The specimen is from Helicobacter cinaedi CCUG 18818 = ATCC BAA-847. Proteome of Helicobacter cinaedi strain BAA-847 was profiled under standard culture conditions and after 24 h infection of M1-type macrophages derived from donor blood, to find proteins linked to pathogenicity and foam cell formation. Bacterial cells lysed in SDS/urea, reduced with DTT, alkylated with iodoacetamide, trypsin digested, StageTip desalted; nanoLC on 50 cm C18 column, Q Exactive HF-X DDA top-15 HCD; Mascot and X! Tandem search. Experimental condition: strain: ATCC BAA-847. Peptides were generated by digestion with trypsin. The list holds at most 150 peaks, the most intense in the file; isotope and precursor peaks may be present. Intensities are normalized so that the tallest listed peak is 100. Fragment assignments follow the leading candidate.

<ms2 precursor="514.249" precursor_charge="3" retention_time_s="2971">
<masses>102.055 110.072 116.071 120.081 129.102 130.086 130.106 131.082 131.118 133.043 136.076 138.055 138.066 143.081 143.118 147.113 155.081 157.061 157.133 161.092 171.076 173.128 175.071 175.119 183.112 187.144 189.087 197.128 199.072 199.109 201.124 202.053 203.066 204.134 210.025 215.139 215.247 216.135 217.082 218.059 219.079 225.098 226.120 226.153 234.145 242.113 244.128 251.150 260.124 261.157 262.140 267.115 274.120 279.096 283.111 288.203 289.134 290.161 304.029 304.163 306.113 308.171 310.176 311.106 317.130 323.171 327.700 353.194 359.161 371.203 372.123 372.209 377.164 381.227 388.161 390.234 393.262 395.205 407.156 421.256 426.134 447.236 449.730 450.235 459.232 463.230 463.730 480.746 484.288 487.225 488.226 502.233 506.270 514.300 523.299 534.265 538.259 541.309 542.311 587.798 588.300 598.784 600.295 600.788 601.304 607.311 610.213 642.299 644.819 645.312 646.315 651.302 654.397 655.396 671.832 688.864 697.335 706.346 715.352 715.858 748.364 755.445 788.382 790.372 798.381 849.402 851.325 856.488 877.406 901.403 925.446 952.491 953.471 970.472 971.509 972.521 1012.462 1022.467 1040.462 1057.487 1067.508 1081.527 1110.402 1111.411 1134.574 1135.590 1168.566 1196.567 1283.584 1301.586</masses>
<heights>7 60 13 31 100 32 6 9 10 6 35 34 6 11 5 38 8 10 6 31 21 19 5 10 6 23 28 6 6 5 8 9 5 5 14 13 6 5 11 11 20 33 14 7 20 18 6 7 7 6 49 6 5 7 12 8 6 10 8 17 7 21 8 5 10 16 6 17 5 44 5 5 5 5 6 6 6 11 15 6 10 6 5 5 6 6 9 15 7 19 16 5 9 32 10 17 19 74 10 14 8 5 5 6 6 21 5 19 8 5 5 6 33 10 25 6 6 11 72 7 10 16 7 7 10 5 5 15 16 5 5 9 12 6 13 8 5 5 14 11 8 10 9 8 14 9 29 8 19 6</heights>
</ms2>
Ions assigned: y1 +K = 147.113; y2 +S = 234.145; y3 +H = 371.203; y4 +I = 484.288; y5 +G = 541.309; y6 +L = 654.397; y6^2 = 327.700; y7 +T = 755.445; y8 +T = 856.488; y9 +D = 971.509; y10 +Y = 1134.574; b2 +TS = 189.087; b3 +A = 260.124; b4 +M(ox) = 407.156; y1-H2O = 129.102; y1-NH3 = 130.086; y2-H2O = 216.135; y3-H2O = 353.194; y5-H2O = 523.299; b2-H2O = 171.076; b3-H2O = 242.113; a2 = 161.092; int SAM(ox) = 306.113; int GIH = 308.171; int GIHS = 395.205; int LGIH = 421.256; int M(ox)YD = 426.134; H immonium = 110.072; Y immonium = 136.076; y1-H2O M+1 = 130.106; y3 M+1 = 372.209; y5 M+1 = 542.311; y6 M+1 = 655.396; y9 M+1 = 972.521
Plausible peptides:
1) TSAM(ox)YDTTLGIHSK - 0.99
Modified residues: oxidation on M4
Formula: C65H105N17O24S
Monoisotopic mass: 1539.7239 Da
Explained intensity: 37%
Bond coverage: 12 of 13
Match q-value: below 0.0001
Species: Helicobacter cinaedi
Observed mass: 1539.725 Da